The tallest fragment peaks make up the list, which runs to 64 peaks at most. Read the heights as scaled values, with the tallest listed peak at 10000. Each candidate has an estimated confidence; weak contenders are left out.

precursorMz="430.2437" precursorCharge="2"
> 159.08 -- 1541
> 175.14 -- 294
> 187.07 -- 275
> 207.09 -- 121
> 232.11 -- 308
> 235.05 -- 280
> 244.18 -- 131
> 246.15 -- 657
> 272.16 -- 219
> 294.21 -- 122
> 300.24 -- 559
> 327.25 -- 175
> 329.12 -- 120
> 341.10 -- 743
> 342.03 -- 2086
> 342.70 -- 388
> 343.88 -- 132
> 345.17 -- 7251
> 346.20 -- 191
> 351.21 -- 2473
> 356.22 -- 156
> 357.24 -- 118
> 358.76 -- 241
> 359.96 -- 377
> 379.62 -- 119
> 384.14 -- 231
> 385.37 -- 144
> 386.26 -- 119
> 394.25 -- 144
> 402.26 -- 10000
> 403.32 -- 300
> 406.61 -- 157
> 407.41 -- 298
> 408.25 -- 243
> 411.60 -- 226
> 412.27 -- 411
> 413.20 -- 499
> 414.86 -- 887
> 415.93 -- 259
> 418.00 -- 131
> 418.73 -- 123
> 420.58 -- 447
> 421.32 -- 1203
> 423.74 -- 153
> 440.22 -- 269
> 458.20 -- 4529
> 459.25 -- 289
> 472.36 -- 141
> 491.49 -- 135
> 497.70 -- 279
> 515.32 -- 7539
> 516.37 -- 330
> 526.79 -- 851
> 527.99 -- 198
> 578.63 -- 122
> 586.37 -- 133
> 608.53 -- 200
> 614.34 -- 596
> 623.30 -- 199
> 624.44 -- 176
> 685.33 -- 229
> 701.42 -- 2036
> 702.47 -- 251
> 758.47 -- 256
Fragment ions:
- 175.14: y1+
- 246.15: y2+
- 402.26: y4+
- 515.32: y5+
- 701.42: y6+
- 351.21: y6++
- 758.47: y7+
- 458.20: b4+
- 614.34: b6+
- 685.33: b7+
- 440.22: b4-H2O+
- 345.17: b3+ or y3+
- 421.32: precursor-H2O++
- 403.32: y4+ 13C
- 459.25: b4+ 13C
- 516.37: y5+ 13C
- 702.47: y6+ 13C
Hits:
#1 TGWLGVAR [confident, 99%]
Precursor error: +1.9 ppm | Intensity explained: 72% | Backbone bonds with an ion: 6 of 7 | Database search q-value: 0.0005 | Precursor neutral mass: 858.473 Da

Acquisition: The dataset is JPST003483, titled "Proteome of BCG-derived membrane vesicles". Organism of origin: Mycobacterium tuberculosis variant bovis BCG. enzyme=trypsin. Mass spectrometer: LTQ Orbitrap Velos Pro. The fragment scans are low resolution (about ±0.5 m/z).